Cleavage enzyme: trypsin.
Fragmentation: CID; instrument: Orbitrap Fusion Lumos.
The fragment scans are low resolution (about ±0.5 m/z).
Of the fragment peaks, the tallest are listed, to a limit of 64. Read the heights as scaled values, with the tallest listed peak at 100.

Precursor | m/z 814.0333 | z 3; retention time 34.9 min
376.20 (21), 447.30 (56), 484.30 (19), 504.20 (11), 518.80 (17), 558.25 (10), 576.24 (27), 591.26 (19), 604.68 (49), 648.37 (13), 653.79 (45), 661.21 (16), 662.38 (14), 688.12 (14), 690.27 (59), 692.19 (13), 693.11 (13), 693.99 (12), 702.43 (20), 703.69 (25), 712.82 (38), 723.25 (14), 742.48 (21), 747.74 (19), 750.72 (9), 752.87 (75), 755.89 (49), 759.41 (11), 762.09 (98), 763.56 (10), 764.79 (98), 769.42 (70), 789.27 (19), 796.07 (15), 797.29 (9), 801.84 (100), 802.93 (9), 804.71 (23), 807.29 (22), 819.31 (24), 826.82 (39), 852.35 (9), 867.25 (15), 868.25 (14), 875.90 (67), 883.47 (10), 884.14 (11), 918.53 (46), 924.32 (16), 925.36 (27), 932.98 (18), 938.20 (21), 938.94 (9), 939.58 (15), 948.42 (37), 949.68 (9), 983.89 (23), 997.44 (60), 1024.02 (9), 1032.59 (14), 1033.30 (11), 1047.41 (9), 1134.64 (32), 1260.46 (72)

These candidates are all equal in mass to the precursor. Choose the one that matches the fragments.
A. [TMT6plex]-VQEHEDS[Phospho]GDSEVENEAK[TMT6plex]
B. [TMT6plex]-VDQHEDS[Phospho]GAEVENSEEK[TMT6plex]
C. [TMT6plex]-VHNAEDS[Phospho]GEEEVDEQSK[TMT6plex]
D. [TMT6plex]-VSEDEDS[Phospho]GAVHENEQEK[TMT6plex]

A; [TMT6plex]-VQEHEDS[Phospho]GDSEVENEAK[TMT6plex].

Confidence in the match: 95%
What each peak is:
y1	376.20
y2	447.30
y3	576.24
y4	690.27
y5	819.31
y6	918.53
y7	1047.41
y8	1134.64
b4	723.25
b5	852.35
b6++	484.30
b11++	762.09
b13++	875.90
b14++	932.98
b15++	997.44
b16++	1033.30
b7-H3PO4++	518.80
b9-H3PO4++	604.68
b10-H3PO4++	648.37
b11-H3PO4++	712.82
b11-H2O++	752.87
b13-H3PO4++	826.82
b14-H3PO4++	884.14
b15-H3PO4++	948.42
b16-H2O++	1024.02
a3 or y3-H2O	558.25
y10++ or b9++	653.79